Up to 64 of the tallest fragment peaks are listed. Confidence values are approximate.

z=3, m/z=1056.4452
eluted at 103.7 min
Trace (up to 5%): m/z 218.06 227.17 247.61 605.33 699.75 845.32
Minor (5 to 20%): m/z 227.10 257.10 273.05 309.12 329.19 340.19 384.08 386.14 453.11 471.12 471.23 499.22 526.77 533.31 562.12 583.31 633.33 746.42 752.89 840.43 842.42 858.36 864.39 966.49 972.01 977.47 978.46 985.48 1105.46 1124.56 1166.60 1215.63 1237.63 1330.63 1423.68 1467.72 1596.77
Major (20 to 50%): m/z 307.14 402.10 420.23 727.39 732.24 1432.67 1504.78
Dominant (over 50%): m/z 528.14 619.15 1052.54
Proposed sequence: C[Pyro-carbamidomethyl]EEC[Carbamidomethyl]GLLLSSEGEC[Carbamidomethyl]QGC[Carbamidomethyl]YPLDGHILC[Carbamidomethyl]K (75%)
Measured neutral mass: 3166.314 Da
Fragment assignments: int(C[Carbamidomethyl]G) 218.06, int(LL) 227.17, b2 273.05, y2 307.14, b3-H2O 384.08, b3 402.10, y3 420.23, y4 533.31, b4 562.12, b5 619.15, int(PLDGHI) 633.33, y6 727.39, b6 732.24, y7 842.42, b7 845.32, y9 1052.54, y19++ 1105.46, y10 1215.63, y12 1432.67

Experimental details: The material is from Homo sapiens. The sample: strain: RT-112; material: cultured cells; genotype: HDAC5 overexpression (lentiviral); health: urothelial carcinoma; medium: DMEM GlutaMAX with 10% fetal calf serum. Enzyme: trypsin. MS/MS on Q Exactive, fragmentation by HCD.